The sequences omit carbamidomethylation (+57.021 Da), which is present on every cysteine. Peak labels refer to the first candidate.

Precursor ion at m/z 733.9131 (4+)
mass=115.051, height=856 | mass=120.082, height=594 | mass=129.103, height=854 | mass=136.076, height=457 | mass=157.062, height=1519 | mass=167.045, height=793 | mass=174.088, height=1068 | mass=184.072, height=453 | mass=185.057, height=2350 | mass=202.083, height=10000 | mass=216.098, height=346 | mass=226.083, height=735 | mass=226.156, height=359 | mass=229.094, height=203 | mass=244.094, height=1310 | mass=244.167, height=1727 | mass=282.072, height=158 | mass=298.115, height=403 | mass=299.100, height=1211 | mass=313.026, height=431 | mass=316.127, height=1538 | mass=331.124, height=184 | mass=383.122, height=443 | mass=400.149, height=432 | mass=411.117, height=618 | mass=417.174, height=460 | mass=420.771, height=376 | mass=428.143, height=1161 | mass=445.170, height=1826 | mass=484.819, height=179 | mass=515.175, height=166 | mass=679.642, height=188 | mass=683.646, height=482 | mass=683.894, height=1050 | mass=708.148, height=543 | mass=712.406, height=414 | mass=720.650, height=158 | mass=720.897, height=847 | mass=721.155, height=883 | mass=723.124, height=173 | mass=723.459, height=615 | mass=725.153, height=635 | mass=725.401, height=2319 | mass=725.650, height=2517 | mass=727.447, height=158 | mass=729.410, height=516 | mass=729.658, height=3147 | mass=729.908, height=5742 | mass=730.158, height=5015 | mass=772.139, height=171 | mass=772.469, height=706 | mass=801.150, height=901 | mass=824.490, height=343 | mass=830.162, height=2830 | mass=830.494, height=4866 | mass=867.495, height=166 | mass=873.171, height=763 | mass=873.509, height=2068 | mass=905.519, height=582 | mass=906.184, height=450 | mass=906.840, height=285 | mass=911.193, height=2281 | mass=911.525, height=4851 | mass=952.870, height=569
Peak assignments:
202.083  b2+
729.908  parent-NH3++++ iso1
730.158  parent-NH3++++ iso2
830.494  y21+++ iso1
911.525  y23+++ iso1
729.658  parent-NH3++++
830.162  y21+++
185.057  b2-NH3+
911.193  y23+++
873.509  y22+++ iso1
445.170  b4+
244.167  y2+
316.127  b3+
244.094  internal NE
299.100  b3-NH3+
428.143  b4-NH3+
174.088  a2+
683.894  y23++++ iso1
801.150  y20+++
129.103  y1-H2O+
873.171  y22+++
226.083  internal NE-H2O
120.082  F immonium
729.410  parent-H2O++++
683.646  y23++++
417.174  a4+
136.076  Y immonium
184.072  b2-H2O+
298.115  b3-H2O+
420.771  y7++
226.156  y2-H2O+
216.098  internal NE-CO
229.094  internal NN
331.124  internal NES
484.819  y8++
772.139  y19+++
515.175  b5-NH3+
727.447  y6+
Shortlist:
- SNNESSFYAVKLARHLFKIQKNLPK (90%)
Mass error: +5.1 ppm
Organism: Homo sapiens
Neutral mass: 2931.623 Da
Order not shown by the fragments: S1-N2, F7-F17, Q20-L23, P24-K25

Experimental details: The sample analysed here came from Homo sapiens. Enzyme: trypsin. MS/MS fragmentation: HCD.